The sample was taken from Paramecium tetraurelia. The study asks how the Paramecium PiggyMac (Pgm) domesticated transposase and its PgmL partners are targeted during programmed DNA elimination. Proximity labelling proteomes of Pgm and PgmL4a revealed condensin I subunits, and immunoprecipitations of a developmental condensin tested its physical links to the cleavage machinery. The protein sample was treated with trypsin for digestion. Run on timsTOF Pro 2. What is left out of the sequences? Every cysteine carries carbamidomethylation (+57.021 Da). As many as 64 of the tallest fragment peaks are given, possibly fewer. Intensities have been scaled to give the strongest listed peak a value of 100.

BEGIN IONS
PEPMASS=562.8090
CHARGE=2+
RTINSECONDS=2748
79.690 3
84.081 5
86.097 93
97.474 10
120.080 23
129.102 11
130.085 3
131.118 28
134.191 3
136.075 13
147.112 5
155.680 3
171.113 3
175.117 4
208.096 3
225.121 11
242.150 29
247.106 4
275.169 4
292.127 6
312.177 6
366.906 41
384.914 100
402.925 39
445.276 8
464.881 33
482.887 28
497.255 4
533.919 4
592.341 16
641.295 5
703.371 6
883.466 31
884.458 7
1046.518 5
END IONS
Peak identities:
84.081  imm. K-NH3
86.097  imm. L/I
120.080  imm. F
129.102  y1-H2O
130.085  y1-NH3
136.075  imm. Y
147.112  y1
171.113  internal GL
225.121  b2-NH3
242.150  b2
275.169  y2
292.127  internal QY
445.276  y4
592.341  y5
703.371  y6-NH3
883.466  y7
Proposed sequence: LQYQFGLQK (almost certain)
PTMs: none; Precursor mass error: +0.8 ppm; Matched intensity: 45%; Backbone bonds with an ion: 5 of 8; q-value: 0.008